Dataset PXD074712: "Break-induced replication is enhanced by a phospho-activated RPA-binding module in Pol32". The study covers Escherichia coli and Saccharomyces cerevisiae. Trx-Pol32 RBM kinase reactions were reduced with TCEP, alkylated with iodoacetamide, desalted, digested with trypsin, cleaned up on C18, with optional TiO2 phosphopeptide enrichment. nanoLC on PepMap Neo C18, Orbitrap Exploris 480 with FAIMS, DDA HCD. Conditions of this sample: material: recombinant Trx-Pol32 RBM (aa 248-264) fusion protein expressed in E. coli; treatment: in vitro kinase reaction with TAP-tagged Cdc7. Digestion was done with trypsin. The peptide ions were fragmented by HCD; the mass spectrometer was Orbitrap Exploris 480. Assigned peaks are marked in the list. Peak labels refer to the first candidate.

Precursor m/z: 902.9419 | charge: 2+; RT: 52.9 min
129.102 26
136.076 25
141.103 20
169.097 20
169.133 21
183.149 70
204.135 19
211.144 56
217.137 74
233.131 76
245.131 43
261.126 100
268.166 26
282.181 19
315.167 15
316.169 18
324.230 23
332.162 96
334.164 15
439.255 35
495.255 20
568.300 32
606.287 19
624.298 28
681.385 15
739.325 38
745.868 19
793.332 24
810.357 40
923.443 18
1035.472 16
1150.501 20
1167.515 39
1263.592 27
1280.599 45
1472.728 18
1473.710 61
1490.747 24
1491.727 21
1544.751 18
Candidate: unidentified